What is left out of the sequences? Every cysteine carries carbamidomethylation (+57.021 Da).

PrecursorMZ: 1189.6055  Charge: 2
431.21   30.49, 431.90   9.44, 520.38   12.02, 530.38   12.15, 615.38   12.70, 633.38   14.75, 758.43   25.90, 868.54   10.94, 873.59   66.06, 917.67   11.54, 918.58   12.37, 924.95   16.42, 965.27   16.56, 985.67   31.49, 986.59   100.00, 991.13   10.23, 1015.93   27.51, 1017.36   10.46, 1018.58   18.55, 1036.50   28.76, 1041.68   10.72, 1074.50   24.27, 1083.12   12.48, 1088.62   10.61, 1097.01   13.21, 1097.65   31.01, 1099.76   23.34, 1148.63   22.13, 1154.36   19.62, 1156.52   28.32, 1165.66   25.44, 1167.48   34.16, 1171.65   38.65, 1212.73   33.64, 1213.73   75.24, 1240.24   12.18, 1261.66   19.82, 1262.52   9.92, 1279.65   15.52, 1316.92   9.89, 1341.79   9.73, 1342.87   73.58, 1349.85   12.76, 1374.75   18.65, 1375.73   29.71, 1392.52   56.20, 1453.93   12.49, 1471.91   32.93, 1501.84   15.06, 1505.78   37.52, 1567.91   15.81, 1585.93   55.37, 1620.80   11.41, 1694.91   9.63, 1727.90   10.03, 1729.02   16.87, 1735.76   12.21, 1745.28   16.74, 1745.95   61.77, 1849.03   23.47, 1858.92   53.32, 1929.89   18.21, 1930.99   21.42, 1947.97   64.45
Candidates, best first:
1. ALYTALCNEEGGIIDDLVIYK(+8.01), 0.99
Molecular formula: C100[13C]6H168N22[15N]2O35S; Theoretical neutral mass: 2377.1967 Da; Cleavages seen: 16 of 20; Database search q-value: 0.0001; Protein match: Aminomethyltransferase (gcvT, A6QH81); Position in protein: 85-105; Organism: Staphylococcus aureus; Order not fixed by the main ion series: Y3-A5, I19-K21
Assigned peaks: 431.21: y3, 520.38: b5, 530.38: y4, 615.38: b6-H2O, 633.38: b6, 758.43: y6, 873.59: y7, 986.59: y8, 1018.58: b9-H2O, 1036.50: b9, 1097.65: y19²⁺, 1099.76: y9, 1148.63: b10-NH3, 1154.36: y20²⁺, 1156.52: y10, 1165.66: b10, 1213.73: y11, 1261.66: b12-H2O, 1279.65: b12, 1342.87: y12, 1374.75: b13-H2O, 1375.73: b13-NH3, 1392.52: b13, 1471.91: y13, 1505.78: b14, 1567.91: y14-H2O, 1585.93: y14, 1620.80: b15, 1727.90: y15-H2O, 1735.76: b16, 1745.95: y15, 1849.03: b17, 1858.92: y16, 1929.89: y17 or b18-H2O, 1947.97: b18

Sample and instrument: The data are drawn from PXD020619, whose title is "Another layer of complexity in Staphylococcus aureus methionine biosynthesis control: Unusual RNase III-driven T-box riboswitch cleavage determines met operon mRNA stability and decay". The biological material was derived from Staphylococcus aureus subsp. aureus str. Newman. Sample details: strain: Newman; material: cells; medium: chemically defined medium without methionine; treatment: methionine addition after methionine deprivation; dose: 10 mM methionine. Enzymatic digestion was performed using trypsin. Fragment masses are of low resolution, good to about 0.5 m/z.